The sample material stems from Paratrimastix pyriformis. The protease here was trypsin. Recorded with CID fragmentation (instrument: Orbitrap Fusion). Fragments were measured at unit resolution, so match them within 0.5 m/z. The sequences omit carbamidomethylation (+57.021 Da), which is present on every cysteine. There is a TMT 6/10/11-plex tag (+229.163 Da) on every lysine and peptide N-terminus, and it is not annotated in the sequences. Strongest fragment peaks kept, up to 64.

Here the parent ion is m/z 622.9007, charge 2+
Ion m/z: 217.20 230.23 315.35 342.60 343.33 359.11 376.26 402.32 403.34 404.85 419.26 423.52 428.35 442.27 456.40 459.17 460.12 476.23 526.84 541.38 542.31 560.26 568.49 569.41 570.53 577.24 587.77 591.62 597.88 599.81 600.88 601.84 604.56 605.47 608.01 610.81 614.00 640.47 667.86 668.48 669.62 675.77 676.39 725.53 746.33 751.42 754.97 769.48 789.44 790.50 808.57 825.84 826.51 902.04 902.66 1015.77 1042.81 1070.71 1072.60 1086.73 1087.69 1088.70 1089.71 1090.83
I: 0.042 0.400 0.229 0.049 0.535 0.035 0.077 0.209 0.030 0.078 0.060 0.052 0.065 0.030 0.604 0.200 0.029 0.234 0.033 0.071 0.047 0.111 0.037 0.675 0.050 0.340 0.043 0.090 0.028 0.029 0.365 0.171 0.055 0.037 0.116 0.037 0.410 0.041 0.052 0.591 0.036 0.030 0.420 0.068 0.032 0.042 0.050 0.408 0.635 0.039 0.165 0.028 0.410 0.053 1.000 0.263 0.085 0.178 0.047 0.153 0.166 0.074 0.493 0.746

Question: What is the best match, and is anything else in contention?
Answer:
1) LLLVTGPFR [99%]

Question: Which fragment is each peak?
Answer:
m/z 315.35: a(1)
m/z 343.33: b(1)
m/z 419.26: y(3)
m/z 428.35: a(2)
m/z 456.40: b(2)
m/z 459.17: y(4)-NH3
m/z 460.12: y(4)-NH3 iso1
m/z 476.23: y(4)
m/z 541.38: a(3)
m/z 560.26: y(5)-NH3
m/z 569.41: b(3)
m/z 570.53: b(3) iso1
m/z 577.24: y(5)
m/z 614.00: prec-H2O++
m/z 640.47: a(4)
m/z 668.48: b(4)
m/z 669.62: b(4) iso1
m/z 676.39: y(6)
m/z 751.42: b(5)-H2O
m/z 769.48: b(5)
m/z 789.44: y(7)
m/z 790.50: y(7) iso1
m/z 808.57: b(6)-H2O
m/z 826.51: b(6)
m/z 902.66: y(8)
m/z 1070.71: b(8)